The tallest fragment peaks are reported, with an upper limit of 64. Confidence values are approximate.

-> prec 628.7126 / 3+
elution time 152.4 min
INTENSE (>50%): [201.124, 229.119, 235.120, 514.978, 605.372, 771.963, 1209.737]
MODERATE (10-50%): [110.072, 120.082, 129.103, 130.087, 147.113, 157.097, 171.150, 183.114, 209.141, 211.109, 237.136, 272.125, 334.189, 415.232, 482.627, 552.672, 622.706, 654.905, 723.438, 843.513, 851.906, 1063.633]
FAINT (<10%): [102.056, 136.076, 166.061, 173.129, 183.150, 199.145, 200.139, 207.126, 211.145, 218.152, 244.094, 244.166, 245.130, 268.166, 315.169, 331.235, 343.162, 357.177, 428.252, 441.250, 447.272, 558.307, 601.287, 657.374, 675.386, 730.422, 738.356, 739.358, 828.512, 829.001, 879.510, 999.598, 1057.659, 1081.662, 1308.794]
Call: EVLPHVPLGVIQRDLAK 99%
Modifications: none
Molecular formula: C86H146N24O23
Mass error: +8.9 ppm
Share of listed intensity explained: 78%
Cleavages seen: 11 of 16
Measured neutral mass: 1883.116 Da
Residues the ladder does not order: E1-V2, P7-L8, G9-V10, Q12-D14
Identified fragments:
235.12,int PH
771.96,y14++
229.12,b2+
1209.74,y11+
201.12,a2+
514.98,y14+++
605.37,y11++
622.71,precursor-H2O+++
129.10,y1-H2O+
654.91,y12++
334.19,int PHV
147.11,y1+
130.09,y1-NH3+
723.44,y13++
237.14,int HV
552.67,y15+++
211.11,b2-H2O+
209.14,int HV-CO
843.51,y7+
110.07,immonium H
157.10,int GV
828.51,y15++
999.60,y9+
183.15,int LP-CO
218.15,y2+
657.37,b6-H2O+
102.06,a1+
331.24,y3+
730.42,y6+
558.31,b5-H2O+
207.13,int PH-CO
675.39,b6+
447.27,int VLPH
268.17,int PLG
200.14,y2-H2O+
428.25,y4-H2O+
1308.79,y12+
211.15,int LP

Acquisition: The material is from Homo sapiens. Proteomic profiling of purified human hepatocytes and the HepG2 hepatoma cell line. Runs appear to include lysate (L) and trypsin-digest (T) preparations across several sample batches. The peptides result from digestion with trypsin. Ions fragmented via HCD.